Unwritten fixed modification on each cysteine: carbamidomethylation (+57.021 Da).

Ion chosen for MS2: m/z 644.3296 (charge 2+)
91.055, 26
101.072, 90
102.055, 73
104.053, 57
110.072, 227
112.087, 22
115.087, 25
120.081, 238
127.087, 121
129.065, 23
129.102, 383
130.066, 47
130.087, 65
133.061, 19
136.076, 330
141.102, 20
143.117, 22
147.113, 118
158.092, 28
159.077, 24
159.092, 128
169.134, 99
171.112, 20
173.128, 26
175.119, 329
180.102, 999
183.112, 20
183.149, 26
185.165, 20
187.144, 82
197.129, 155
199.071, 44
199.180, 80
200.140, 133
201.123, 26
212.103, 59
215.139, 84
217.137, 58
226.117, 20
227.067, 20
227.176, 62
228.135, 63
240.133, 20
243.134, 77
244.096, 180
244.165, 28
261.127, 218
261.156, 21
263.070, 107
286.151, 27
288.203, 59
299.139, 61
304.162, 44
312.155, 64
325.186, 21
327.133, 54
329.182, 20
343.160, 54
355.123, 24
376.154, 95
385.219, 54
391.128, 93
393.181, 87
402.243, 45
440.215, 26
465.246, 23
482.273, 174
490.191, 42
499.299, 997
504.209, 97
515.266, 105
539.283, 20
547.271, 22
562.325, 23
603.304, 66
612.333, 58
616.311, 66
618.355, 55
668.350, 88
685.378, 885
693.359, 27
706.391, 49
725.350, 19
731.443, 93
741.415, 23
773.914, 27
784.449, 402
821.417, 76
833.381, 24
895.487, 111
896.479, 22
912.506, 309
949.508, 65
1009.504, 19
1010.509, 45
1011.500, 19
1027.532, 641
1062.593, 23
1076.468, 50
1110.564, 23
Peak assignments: imm. Q at 101.07; imm. M at 104.05; imm. R-NH3 at 112.09; y1-NH3 at 158.09; imm. W at 159.09; y1 at 175.12; b2-CH4SO at 197.13; internal QV-CO at 200.14; internal PN at 212.10; internal QV at 228.14; b2 at 261.13; internal M[Oxidation]D at 263.07; y2 at 288.20; b3-CH4SO at 312.16; internal PNL at 325.19; internal DQV at 343.16; b3 at 376.15; y3-NH3 at 385.22; internal M[Oxidation]DQ at 391.13; y3 at 402.24; b4-CH4SO at 440.22; y4-NH3 at 482.27; y4 at 499.30; b4 at 504.21; b5-CH4SO at 539.28; p-CH4SO++ at 612.33; y5-NH3 at 668.35; y5 at 685.38; y6 at 784.45; y7-NH3 at 895.49; y7 at 912.51; y8-NH3 at 1010.51; y8 at 1027.53; y9-CH4SO at 1110.56
Peptide call: LM[Oxidation]DQVWPNLR (confident)
Formula: C57H90N16O16S
Share of listed intensity explained: 53%
From protein: Cation-transporting P-type ATPase N-terminal domain-containing protein (DPMN_121501, A0A9D4JTL6)
Precursor neutral mass: 1286.645 Da
Order not fixed by the main ion series: L1-M2

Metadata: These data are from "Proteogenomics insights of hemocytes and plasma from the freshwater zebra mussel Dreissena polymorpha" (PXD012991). Organism: Dreissena polymorpha. The protease used was trypsin. Data were collected on Q Exactive.